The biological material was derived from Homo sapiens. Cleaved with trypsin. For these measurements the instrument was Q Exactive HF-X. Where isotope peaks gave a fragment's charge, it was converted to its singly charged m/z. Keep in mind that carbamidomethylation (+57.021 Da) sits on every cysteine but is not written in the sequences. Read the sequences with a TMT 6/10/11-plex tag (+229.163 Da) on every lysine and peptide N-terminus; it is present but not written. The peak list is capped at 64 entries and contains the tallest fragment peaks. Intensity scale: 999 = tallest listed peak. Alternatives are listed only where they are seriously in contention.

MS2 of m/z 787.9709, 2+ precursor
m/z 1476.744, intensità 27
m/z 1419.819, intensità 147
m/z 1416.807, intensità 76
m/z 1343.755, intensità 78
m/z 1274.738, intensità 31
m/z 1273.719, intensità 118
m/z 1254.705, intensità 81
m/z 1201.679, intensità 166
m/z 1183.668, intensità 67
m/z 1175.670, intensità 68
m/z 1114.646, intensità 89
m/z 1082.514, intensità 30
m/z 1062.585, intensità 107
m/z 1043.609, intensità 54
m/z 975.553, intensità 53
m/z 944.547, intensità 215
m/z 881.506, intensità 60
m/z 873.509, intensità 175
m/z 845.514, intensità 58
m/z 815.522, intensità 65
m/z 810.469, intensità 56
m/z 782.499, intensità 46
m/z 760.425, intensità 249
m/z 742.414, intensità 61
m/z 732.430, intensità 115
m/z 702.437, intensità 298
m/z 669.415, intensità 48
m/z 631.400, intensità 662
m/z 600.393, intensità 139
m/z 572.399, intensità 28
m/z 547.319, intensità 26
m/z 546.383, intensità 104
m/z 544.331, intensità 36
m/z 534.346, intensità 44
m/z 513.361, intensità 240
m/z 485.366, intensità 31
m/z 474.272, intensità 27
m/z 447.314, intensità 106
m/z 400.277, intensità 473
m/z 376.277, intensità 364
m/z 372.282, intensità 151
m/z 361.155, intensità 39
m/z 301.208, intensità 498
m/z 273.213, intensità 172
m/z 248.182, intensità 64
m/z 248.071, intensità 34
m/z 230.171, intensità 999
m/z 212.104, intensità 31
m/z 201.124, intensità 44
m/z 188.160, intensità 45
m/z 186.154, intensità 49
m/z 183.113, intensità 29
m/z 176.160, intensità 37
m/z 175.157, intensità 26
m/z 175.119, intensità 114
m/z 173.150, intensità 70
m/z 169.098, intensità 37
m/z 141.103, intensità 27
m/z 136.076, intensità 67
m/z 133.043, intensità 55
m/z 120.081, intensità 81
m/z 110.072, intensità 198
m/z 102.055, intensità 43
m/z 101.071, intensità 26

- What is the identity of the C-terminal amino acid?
  Lysine (K)

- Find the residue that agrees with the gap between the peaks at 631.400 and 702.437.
  Gap of 71.037 observed, consistent with residue mass 71.037 for alanine (A).

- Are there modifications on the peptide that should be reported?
  No, none.

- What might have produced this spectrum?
  AVLSCIAPSAK
Confidence in the match: near certain
Competing matches: none

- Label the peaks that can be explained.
  y1+: 376.277
y2+: 447.314
y3+: 534.346
y4+: 631.400
y5+: 702.437
y6+: 815.522
y7+: 975.553
y8+: 1062.585
y9+: 1175.670
y10+: 1274.738
b1+: 301.208
b2+: 400.277
b3+: 513.361
b4+: 600.393
b5+: 760.425
b6+: 873.509
b7+: 944.547
b5-H2O+: 742.414
a1+: 273.213
a2+: 372.282
a3+: 485.366
a4+: 572.399
a5+: 732.430
a6+: 845.514
AP-CO internal: 141.103
AP internal: 169.098
LS-H2O internal: 183.113
LS internal: 201.124
SC internal: 248.071
LSC internal: 361.155
imm(C(cam)): 133.043
tag ion: 230.171

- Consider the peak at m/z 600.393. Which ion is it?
  That peak, m/z 600.393, is b4+: the first 4 residues (AVLS), charge 1+.

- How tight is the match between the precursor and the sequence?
  Using the theoretical m/z of 787.9706, one obtains an error of +0.3 ppm.

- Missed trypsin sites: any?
  None were missed.

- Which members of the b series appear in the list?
  b1, b2, b3, b4, b5, b6 and b7.